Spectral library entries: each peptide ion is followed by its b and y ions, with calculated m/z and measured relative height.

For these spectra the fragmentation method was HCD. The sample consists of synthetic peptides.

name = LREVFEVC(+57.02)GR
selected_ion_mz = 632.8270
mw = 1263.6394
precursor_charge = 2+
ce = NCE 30
mass/charge | rel. int. (%) | Ion
----- | ----- | -----
175.119 | 95 | y1
232.140 | 14 | y2
270.192 | 30 | b2
399.235 | 11 | b3
491.239 | 59 | y4
576.285 | 32 | y9++
620.282 | 15 | y5
645.372 | 10 | b5
767.350 | 68 | y6
774.414 | 67 | b6
866.419 | 50 | y7
873.483 | 52 | b7
995.461 | 100 | y8
1033.514 | 9 | b8
1090.535 | 9 | b9

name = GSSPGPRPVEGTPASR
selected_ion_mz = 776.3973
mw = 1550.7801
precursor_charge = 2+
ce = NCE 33
mass/charge | rel. int. (%) | Ion
----- | ----- | -----
175.119 | 96 | y1
262.151 | 9 | y2
430.241 | 47 | y4
457.241 | 8 | y9++
561.781 | 5 | b12++
583.817 | 14 | y11++
588.310 | 100 | y6
610.307 | 6 | b13++
639.321 | 34 | b7
660.855 | 63 | y13++
704.371 | 13 | y14++
717.353 | 15 | y7
835.442 | 7 | b9
913.474 | 89 | y9
964.485 | 66 | b10
1021.506 | 8 | b11
1122.554 | 67 | b12
1290.644 | 13 | b14
1377.676 | 30 | b15

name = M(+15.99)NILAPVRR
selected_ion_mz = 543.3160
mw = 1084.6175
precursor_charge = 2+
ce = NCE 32
mass/charge | rel. int. (%) | Ion
----- | ----- | -----
175.119 | 100 | y1
262.086 | 90 | b2
264.174 | 12 | y4++
299.693 | 16 | y5++
331.220 | 3 | y2
356.235 | 18 | y6++
375.170 | 85 | b3
412.777 | 26 | y7++
430.288 | 2 | y3
469.798 | 24 | y8++
488.254 | 13 | b4
527.341 | 86 | y4
559.291 | 6 | b5
598.378 | 68 | y5
656.344 | 3 | b6
711.462 | 69 | y6
824.547 | 14 | y7
911.513 | 14 | b8
938.589 | 4 | y8

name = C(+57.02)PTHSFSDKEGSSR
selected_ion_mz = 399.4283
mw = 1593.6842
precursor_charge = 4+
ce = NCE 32
mass/charge | rel. int. (%) | Ion
----- | ----- | -----
175.119 | 18 | y1
262.151 | 17 | y2
332.175 | 17 | y6++
349.183 | 14 | y3
389.688 | 7 | y7++
406.204 | 100 | y4
412.858 | 9 | y11+++
433.204 | 31 | y8++
446.541 | 8 | y12+++
478.892 | 7 | y13+++
506.738 | 8 | y9++
535.247 | 73 | y5
550.254 | 17 | y10++
618.784 | 17 | y11++
663.342 | 14 | y6
669.308 | 9 | y12++
778.369 | 7 | y7
865.401 | 12 | y8
1012.469 | 7 | y9
1099.501 | 9 | y10

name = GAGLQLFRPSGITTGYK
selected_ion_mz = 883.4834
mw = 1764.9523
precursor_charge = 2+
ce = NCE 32
mass/charge | rel. int. (%) | Ion
----- | ----- | -----
129.066 | 4 | b2
147.113 | 100 | y1
186.087 | 34 | b3
299.171 | 52 | b4
310.176 | 94 | y2
367.198 | 93 | y3
427.230 | 27 | b5
468.245 | 89 | y4
540.314 | 18 | b6
569.293 | 78 | y5
670.372 | 18 | y12++
682.377 | 15 | y6
687.382 | 14 | b7
728.899 | 19 | b15++
734.401 | 24 | y13++
739.398 | 17 | y7
790.943 | 10 | y14++
819.454 | 42 | y15++
826.430 | 20 | y8
843.484 | 71 | b8
854.973 | 12 | y16++
923.483 | 83 | y9
1027.568 | 19 | b10
1079.584 | 28 | y10
1084.590 | 19 | b11
1197.674 | 64 | b12
1226.653 | 62 | y11
1298.722 | 49 | b13
1339.737 | 55 | y12
1399.769 | 41 | b14
1456.791 | 82 | b15
1467.795 | 47 | y13
1619.854 | 38 | b16
1637.901 | 25 | y15

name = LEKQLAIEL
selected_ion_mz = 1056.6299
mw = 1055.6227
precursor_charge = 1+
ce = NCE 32
mass/charge | rel. int. (%) | Ion
----- | ----- | -----
243.134 | 27 | b2
261.145 | 2 | y2
371.229 | 20 | b3
374.229 | 3 | y3
499.287 | 100 | b4
558.350 | 2 | y5
612.372 | 60 | b5
683.409 | 92 | b6
686.408 | 2 | y6
796.493 | 53 | b7
814.503 | 17 | y7
925.535 | 21 | b8
943.546 | 2 | y8

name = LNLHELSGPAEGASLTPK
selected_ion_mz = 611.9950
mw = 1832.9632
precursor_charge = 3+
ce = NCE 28
mass/charge | rel. int. (%) | Ion
----- | ----- | -----
147.113 | 20 | y1
228.134 | 11 | b2
244.166 | 59 | y2
341.218 | 5 | b3
345.213 | 18 | y3
404.222 | 5 | b7++
432.732 | 5 | b8++
478.277 | 11 | b4
481.259 | 35 | b9++
485.764 | 41 | y10++
514.275 | 14 | y11++
516.777 | 23 | b10++
545.329 | 20 | y5
581.299 | 18 | b11++
607.320 | 24 | b5
609.809 | 9 | b12++
616.366 | 16 | y6
673.388 | 100 | y7
720.404 | 16 | b6
802.430 | 58 | y8
803.925 | 9 | y16++
807.436 | 19 | b7
864.457 | 61 | b8
873.468 | 32 | y9
1032.547 | 21 | b10

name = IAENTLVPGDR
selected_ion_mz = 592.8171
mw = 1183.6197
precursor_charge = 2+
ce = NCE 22
mass/charge | rel. int. (%) | Ion
----- | ----- | -----
175.119 | 3 | y1
185.128 | 15 | b2
314.171 | 7 | b3
347.167 | 1 | y3
428.214 | 5 | b4
444.220 | 100 | y4
500.757 | 9 | y9++
529.262 | 11 | b5
536.275 | 7 | y10++
543.289 | 34 | y5
642.346 | 12 | b6
656.373 | 21 | y6
741.414 | 22 | b7
757.420 | 9 | y7
871.463 | 12 | y8
1000.506 | 10 | y9
1071.543 | 4 | y10

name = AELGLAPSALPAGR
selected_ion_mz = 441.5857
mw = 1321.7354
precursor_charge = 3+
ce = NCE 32
mass/charge | rel. int. (%) | Ion
----- | ----- | -----
175.119 | 100 | y1
200.619 | 33 | y4++
201.087 | 52 | b2
232.140 | 3 | y2
303.178 | 17 | y3
314.171 | 5 | b3
371.193 | 7 | b4
384.722 | 5 | y8++
400.230 | 95 | y4
484.277 | 5 | b5
513.314 | 11 | y5
555.314 | 5 | b6
671.383 | 7 | y7
768.436 | 39 | y8
839.473 | 7 | y9